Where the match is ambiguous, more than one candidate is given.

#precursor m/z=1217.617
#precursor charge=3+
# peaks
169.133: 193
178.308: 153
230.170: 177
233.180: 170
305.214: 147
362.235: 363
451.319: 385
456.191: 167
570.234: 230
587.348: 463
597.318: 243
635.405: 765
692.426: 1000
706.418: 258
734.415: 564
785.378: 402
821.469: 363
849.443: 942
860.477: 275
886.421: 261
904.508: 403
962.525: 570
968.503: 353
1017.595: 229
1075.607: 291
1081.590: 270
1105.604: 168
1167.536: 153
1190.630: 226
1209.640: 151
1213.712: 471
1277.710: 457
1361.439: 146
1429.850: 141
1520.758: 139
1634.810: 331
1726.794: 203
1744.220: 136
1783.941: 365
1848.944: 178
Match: [+304.2071]-GPQFDLIDESNNIGPPM[+15.9949]NNPVLM[+15.9949]EGPSK[+304.2071] (prob. 99%)
Theoretical neutral mass: 3649.8253 Da
Protein: Serglycin (Srgn, P13609)
Protein positions: 52-79
Measured neutral mass: 3649.829 Da
Stretches of unproven order: P2-Q3, E9-N11, I13-N19, P20-V21, P26-S27
What each peak is:
ion	m/z
y1	451.319
y3	635.405
y4	692.426
y5	821.469
y6	968.503
y7	1081.590
y9	1277.710
b1	362.235
b3	587.348
b4	734.415
b5	849.443
b6	962.525
b7	1075.607
b8	1190.630
b11	1520.758
b12	1634.810
y6-64	904.508
y7-64	1017.595
y9-64	1213.712
a4	706.418
internal PPM[+15.9949]N	456.191
internal PPM[+15.9949]NN	570.234
intact tag	305.214

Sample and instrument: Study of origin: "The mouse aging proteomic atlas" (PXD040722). Species: Mus musculus. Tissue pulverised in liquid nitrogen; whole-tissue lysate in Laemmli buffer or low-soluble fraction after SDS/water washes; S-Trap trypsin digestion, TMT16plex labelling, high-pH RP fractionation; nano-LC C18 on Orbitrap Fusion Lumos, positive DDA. Sample conditions: strain: C57BL/6J; genotype: wild type; mixed in run: ages 6, 15, 24 and 30 months. Proteins were proteolysed with trypsin. Acquired on Orbitrap Fusion Lumos.